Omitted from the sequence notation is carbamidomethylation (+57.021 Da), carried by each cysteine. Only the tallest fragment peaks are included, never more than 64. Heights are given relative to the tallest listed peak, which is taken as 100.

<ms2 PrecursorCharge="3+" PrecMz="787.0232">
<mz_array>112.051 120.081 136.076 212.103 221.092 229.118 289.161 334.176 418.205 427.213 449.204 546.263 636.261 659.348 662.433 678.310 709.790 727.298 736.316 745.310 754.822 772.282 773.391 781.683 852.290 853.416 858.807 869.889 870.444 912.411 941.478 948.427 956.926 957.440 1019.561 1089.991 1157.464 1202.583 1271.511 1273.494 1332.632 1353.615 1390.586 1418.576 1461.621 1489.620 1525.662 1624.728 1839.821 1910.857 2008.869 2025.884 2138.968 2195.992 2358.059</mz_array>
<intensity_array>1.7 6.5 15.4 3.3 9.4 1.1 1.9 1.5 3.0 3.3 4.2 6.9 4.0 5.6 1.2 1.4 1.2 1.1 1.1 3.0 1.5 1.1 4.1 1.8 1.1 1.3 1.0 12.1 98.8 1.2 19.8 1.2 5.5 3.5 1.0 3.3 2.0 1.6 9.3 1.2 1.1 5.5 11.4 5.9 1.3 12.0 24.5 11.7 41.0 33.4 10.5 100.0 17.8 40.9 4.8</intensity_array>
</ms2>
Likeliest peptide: YGIDATNVGDEGGFAPNIQENR with a sodium ion in place of a proton (+21.982 Da); the site is not settled (confidence 0.90)
Measured neutral mass: 2358.048 Da
Ions assigned: 120.081 Imm-F; 136.076 Imm-Y; 212.103 internal PN; 221.092 b2; 229.118 internal ID; 289.161 y2; 334.176 b3; 418.205 y3; 427.213 y7-NH3 2+; 449.204 b4; 546.263 y4; 659.348 y5; 754.822 y14-NH3 2+; 773.391 y6; 853.416 y7-NH3; 869.889 y16 2+; 870.444 y7; 941.478 y8; 1089.991 y21-NH3 2+; 1157.464 b11; 1202.583 y11; 1271.511 b13; 1353.615 y12; 1390.586 a14; 1418.576 b14; 1461.621 a15; 1489.620 b15; 1525.662 y14; 1624.728 y15; 1839.821 y17; 1910.857 y18; 2008.869 y19-NH3; 2025.884 y19; 2138.968 y20; 2195.992 y21

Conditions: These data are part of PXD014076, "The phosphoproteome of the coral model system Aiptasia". Taxonomy: Exaiptasia diaphana. The sample: material: whole anemones; extract: TiO2 phosphopeptide enrichment after high pH fractionation. Protease: trypsin. The peak lists were processed by MaxQuant, which moves fragments of known charge to their 1+ m/z.